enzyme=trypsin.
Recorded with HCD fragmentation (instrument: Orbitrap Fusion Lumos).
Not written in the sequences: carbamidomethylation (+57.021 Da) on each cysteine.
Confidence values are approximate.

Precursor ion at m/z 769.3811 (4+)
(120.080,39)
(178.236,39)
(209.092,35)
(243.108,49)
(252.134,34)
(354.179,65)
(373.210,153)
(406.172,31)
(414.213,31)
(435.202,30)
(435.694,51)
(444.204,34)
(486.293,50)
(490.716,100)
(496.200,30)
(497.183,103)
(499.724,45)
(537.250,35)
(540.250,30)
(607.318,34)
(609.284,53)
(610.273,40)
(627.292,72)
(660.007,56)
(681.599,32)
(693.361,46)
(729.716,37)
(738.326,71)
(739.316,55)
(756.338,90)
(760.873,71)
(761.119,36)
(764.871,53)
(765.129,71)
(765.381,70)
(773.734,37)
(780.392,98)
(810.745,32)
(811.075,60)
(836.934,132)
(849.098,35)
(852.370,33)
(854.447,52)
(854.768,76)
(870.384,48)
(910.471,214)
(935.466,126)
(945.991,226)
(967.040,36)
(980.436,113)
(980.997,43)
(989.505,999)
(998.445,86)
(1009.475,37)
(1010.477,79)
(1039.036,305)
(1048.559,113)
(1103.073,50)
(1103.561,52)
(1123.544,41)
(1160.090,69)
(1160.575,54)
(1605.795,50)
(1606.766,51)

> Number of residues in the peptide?
A total of 26 residues.

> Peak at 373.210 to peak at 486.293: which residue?
The residue mass of leucine or isoleucine (L/I) is 113.084, which matches the gap of 113.083.

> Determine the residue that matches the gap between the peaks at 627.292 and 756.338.
The distance between the peaks is 129.046, which fits the residue mass of glutamate (E), 129.043.

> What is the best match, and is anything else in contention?
#1 QPAGCLENQVSAFLEEICREKEIPEK: 99%

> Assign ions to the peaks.
| m/z | ion |
|---|---|
| 120.080 | imm F |
| 209.092 | b2-17 |
| 243.108 | NQ internal |
| 354.179 | b4 |
| 373.210 | y3 |
| 486.293 | y4 |
| 496.200 | b5-18 |
| 497.183 | b5-17 |
| 607.318 | y14(3+) |
| 609.284 | b6-18 |
| 610.273 | b6-17 |
| 627.292 | b6 |
| 660.007 | y16(3+) |
| 738.326 | b7-18 |
| 739.316 | b7-17 |
| 756.338 | b7 |
| 764.871 | precursor-18(4+) |
| 765.129 | precursor-17(4+) |
| 765.381 | precursor-17(4+) iso1 |
| 773.734 | y19(3+) |
| 780.392 | y12(2+) |
| 836.934 | y13(2+) |
| 852.370 | b8-18 |
| 854.447 | y21(3+) |
| 870.384 | b8 |
| 910.471 | y14(2+) |
| 945.991 | y15(2+) |
| 980.436 | b9-18 |
| 980.997 | y16-17(2+) |
| 989.505 | y16(2+) |
| 998.445 | b9 |
| 1039.036 | y17(2+) |
| 1103.073 | y18(2+) |
| 1160.090 | y19(2+) |

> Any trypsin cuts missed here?
2 missed: after R19 and K21.

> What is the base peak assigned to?
mz=989.505; ion=y16(2+); description=the last 16 residues (SAFLEEICREKEIPEK), charge 2+

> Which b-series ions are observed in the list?
b4, b6, b7, b8 and b9.